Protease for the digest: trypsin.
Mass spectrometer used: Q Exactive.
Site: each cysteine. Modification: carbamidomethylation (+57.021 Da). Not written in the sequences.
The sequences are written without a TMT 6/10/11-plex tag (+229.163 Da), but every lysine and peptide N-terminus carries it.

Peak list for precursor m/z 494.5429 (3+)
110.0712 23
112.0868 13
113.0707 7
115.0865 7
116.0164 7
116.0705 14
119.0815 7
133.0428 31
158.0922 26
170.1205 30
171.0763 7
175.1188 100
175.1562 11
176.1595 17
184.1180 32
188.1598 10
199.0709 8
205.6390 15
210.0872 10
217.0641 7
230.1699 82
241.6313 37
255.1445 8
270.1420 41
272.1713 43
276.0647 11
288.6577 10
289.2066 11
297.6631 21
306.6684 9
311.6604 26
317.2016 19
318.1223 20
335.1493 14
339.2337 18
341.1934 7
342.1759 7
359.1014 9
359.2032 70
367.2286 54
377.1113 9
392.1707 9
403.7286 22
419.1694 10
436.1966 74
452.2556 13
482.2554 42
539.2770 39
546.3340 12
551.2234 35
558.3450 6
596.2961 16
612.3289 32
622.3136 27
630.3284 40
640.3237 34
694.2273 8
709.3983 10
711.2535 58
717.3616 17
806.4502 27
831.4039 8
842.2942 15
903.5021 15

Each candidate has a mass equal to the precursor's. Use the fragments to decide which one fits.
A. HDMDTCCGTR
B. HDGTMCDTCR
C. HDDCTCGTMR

Candidate B: HDGTMCDTCR. The number of matched b and y ions is 5 for A, 13 for B and 5 for C.

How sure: very strong
Peaks accounted for: 110.0712 [Imm-H]; 112.0868 [Imm-R-17]; 133.0428 [Imm-C(cam)]; 158.0922 [y1-17]; 175.1188 [y1]; 184.1180 [b1^2+]; 210.0872 [y3-17^2+]; 230.1699 [intact tag]; 241.6313 [b2^2+]; 270.1420 [b3^2+]; 276.0647 [internal CD]; 311.6604 [b4-18^2+]; 318.1223 [y2-17]; 335.1493 [y2]; 339.2337 [a1]; 359.1014 [internal CDT-18]; 367.2286 [b1]; 377.1113 [internal CDT]; 419.1694 [y3-17]; 436.1966 [y3]; 482.2554 [b2]; 539.2770 [b3]; 551.2234 [y4]; 612.3289 [a4]; 622.3136 [b4-18]; 640.3237 [b4]; 694.2273 [y5-17]; 711.2535 [y5]; 842.2942 [y6]